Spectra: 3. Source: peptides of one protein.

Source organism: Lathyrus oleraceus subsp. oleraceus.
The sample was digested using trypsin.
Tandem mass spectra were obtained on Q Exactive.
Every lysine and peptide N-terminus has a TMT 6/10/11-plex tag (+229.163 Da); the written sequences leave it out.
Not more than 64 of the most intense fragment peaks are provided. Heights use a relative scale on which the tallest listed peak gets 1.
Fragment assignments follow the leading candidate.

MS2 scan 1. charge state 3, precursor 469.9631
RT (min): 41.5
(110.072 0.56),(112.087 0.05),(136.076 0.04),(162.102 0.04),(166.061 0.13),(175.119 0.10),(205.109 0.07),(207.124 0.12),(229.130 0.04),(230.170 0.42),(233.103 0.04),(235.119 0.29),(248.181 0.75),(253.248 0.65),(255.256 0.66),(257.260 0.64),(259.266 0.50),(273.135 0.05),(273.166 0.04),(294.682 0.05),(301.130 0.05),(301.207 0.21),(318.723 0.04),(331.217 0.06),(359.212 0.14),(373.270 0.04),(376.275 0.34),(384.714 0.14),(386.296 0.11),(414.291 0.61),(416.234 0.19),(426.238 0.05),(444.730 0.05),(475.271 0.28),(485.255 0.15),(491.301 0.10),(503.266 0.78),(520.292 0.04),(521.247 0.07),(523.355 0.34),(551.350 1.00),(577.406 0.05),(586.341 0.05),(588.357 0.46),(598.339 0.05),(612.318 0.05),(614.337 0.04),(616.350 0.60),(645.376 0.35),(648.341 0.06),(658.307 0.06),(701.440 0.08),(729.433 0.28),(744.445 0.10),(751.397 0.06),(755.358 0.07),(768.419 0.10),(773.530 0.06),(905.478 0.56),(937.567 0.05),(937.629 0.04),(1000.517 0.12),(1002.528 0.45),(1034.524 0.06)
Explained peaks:
y1: 376.275
y2: 491.301
y3: 588.357
y3^2: 294.682
y4: 645.376
y5: 744.445
b1: 301.207
b2: 414.291
b3: 551.350
a2: 386.296
a3: 523.355
Imm-H: 110.072
whole tag: 230.170
Potential peptides:
1) ALHIVGPDK - 99%

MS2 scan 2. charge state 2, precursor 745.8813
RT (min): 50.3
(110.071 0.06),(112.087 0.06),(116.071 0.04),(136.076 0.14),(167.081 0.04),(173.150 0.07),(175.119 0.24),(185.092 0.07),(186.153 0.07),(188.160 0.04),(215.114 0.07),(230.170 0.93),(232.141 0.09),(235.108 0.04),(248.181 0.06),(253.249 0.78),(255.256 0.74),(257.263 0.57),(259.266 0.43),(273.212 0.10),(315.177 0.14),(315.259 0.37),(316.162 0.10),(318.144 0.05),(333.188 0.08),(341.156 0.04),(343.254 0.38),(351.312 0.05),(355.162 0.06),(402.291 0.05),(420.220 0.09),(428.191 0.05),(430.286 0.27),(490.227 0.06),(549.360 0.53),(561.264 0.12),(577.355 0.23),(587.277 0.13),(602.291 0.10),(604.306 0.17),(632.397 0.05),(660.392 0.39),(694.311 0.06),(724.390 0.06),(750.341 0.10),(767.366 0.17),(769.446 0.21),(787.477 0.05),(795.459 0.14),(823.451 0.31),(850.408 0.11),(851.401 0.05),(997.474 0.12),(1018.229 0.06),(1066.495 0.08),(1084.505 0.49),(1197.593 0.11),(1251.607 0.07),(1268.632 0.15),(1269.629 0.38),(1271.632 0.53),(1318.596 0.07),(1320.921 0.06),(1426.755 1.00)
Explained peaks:
y1: 175.119
y2: 232.141
y3: 333.188
y4: 420.220
y6: 604.306
y7: 767.366
b1: 343.254
b2: 430.286
b3: 577.355
b4: 724.390
y2-NH3: 215.114
y3-H2O: 315.177
y3-NH3: 316.162
y5-NH3: 490.227
y6-NH3: 587.277
y7-NH3: 750.341
y8-CH4SO: 850.408
y9-CH4SO: 997.474
y10-CH4SO: 1084.505
b4-CH4SO: 660.392
b5-CH4SO: 823.451
a1: 315.259
a2: 402.291
a3: 549.360
Imm-R-NH3: 112.087
Imm-Y: 136.076
whole tag: 230.170
Potential peptides:
1) LSFM[+15.9949]YPSSTGR - 99%

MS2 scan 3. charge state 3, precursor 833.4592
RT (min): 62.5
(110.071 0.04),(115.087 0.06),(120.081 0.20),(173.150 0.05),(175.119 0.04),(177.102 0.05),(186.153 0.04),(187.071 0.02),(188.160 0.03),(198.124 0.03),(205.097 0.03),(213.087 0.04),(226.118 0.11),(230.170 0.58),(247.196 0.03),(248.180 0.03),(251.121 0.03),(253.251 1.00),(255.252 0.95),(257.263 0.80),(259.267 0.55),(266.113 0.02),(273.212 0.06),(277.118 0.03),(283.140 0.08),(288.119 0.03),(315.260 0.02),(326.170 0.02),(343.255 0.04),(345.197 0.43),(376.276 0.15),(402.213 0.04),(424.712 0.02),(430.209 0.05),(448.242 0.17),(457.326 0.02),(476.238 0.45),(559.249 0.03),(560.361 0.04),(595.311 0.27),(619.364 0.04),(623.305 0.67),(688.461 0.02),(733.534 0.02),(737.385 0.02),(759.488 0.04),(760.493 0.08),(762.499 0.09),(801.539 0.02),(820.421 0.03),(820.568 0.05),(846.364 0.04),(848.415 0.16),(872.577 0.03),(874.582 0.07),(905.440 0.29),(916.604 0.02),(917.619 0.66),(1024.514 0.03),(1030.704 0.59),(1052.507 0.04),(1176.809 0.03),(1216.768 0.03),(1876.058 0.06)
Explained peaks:
y1: 376.276
y2: 733.534
y3: 820.568
y4: 917.619
y5: 1030.704
y7: 1216.768
y13: 1876.058
b1: 345.197
b2: 476.238
b3: 623.305
b5: 848.415
b6: 905.440
b7: 1052.507
a2: 448.242
a3: 595.311
a5: 820.421
a7: 1024.514
GF-CO internal: 177.102
AD internal: 187.071
PQ-CO internal: 198.124
GF internal: 205.097
PQ internal: 226.118
FE internal: 277.118
PQG internal: 283.140
TAD internal: 288.119
DLP internal: 326.170
FPQG internal: 430.209
PQGFE internal: 559.249
Imm-F: 120.081
whole tag: 230.170
Potential peptides:
1) DMFPQGFETADLPSKK - 99%

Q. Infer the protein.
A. thioredoxin-dependent peroxiredoxin (KIW84_072235, A0A9D4ZWX1, Pisum sativum).

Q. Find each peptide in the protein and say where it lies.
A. ALHIVGPDK (138-146), LSFMYPSSTGR (150-160), DMFPQGFETADLPSKK (205-220).

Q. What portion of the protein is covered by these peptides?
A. In residues: 36 of 228, or 16%.